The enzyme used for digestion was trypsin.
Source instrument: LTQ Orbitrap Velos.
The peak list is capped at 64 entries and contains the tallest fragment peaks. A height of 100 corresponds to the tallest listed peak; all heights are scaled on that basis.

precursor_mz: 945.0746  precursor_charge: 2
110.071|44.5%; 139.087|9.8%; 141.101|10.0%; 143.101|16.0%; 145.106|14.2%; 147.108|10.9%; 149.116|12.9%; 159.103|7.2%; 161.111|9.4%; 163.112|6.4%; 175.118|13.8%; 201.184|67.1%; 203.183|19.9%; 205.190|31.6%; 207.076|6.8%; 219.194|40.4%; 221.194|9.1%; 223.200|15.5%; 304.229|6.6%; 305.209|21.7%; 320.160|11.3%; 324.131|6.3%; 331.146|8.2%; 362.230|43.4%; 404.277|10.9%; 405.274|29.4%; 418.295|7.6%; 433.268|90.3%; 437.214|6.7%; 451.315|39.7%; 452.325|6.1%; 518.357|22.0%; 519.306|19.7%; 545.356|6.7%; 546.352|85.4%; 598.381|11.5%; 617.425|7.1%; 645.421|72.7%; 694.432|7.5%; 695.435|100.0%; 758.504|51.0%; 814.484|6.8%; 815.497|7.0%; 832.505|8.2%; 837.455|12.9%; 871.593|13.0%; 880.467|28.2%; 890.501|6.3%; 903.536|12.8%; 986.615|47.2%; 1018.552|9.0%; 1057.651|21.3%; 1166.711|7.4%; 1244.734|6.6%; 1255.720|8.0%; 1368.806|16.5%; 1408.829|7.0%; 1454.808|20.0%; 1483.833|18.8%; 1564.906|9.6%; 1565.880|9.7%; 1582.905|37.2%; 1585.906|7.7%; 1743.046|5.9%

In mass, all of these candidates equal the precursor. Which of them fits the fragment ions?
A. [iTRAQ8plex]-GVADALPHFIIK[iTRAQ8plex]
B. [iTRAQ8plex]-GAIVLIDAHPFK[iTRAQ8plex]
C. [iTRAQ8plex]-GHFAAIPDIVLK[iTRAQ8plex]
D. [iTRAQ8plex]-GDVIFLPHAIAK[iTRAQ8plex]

B. Counting the matched b and y ions gives 2 for A, 15 for B, 2 for C and 2 for D.

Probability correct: 99%
Ion assignments: 110.07 is imm H; 305.21 is whole tag; 324.13 is int(DAH); 362.23 is b_1; 405.27 is a_2; 433.27 is b_2; 437.21 is int(IDAH); 451.32 is y_1; 518.36 is a_3; 546.35 is b_3; 598.38 is y_2; 617.43 is a_4; 645.42 is b_4; 695.44 is y_3; 758.50 is b_5; 814.48 is y_4-H2O; 832.51 is y_4; 871.59 is b_6; 903.54 is y_5; 986.62 is b_7; 1018.55 is y_6; 1057.65 is b_8; 1244.73 is y_8